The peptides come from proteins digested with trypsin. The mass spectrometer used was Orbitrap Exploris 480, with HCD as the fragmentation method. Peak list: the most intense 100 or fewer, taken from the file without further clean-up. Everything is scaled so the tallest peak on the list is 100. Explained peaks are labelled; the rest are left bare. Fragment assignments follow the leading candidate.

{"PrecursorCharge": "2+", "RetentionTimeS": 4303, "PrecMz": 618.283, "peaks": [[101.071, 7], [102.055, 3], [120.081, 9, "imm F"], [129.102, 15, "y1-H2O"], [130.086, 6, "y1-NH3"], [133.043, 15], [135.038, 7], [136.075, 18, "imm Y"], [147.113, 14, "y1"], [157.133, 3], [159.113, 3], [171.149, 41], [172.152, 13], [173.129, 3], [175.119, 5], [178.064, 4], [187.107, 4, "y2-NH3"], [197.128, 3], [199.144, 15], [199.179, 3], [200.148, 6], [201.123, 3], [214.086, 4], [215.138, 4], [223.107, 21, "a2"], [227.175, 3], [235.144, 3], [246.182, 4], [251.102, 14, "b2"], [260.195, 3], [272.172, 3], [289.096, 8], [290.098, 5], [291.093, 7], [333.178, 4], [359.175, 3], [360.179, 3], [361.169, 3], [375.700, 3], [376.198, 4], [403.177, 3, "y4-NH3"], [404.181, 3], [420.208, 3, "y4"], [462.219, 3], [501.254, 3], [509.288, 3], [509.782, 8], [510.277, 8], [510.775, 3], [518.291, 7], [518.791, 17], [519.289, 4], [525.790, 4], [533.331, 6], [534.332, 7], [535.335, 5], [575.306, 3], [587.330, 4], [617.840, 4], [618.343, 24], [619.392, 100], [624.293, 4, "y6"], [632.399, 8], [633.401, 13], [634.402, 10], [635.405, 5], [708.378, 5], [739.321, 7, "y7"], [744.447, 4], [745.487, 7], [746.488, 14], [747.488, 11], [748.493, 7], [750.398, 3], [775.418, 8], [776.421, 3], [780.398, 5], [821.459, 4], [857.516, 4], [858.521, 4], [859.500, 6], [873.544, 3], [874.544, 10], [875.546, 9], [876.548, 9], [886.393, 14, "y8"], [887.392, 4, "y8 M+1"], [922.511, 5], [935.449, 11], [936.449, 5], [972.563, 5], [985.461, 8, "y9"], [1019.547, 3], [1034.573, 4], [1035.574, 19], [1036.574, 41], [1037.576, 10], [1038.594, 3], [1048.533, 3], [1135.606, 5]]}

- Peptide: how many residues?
  Length: 11 residues.

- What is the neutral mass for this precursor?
  From (m/z − 1.00728) × 2 we get 1234.551 Da.

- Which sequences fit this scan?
  SYVFN(+0.98)GFTDGK (secure, 99%)

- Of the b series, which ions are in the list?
  b2.